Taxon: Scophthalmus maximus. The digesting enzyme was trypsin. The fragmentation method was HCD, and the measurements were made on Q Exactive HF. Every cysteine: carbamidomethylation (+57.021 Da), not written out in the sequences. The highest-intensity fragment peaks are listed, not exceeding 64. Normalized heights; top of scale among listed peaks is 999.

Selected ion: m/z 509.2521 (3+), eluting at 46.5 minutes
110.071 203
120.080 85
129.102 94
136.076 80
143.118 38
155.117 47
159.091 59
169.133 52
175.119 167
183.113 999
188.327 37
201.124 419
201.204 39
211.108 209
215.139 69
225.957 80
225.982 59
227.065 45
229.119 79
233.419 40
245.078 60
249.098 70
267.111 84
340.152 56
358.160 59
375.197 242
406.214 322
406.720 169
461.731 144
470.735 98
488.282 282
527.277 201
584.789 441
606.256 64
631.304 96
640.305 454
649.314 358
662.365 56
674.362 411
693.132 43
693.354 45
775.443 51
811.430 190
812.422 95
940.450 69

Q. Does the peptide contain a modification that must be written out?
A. Nope.

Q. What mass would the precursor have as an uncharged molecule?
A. The expression (m/z − 1.00728) × 3 evaluates to 1524.734 Da.

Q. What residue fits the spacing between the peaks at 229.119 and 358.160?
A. It works out to 129.041, which fits glutamate (E) (residue mass 129.043).

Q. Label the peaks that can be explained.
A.
- y10-H2O++, 640.31
- y9++, 584.79
- a2, 201.12
- y5, 674.36
- y10++, 649.31
- y6++, 406.21
- y4, 488.28
- y3, 375.20
- b2-H2O, 211.11
- imm H, 110.07
- y8++, 527.28
- y6, 811.43
- y1, 175.12
- y7-H2O++, 461.73
- y7++, 470.74
- b2, 229.12
- y7, 940.45
- int. ED, 245.08
- imm W, 159.09
- b3, 358.16
- b3-H2O, 340.15
- int. ED-H2O, 227.07

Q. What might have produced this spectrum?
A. EVEDLEHWIAER
ID confidence: 0.90
Other contenders: none found

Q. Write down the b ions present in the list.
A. b2 and b3.

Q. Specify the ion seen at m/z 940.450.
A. The signal at m/z 940.450 is annotated y7: the last 7 residues (EHWIAER), charge 1+.

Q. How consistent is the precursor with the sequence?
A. The calculated m/z comes out at 509.2476, for an error of +8.9 ppm.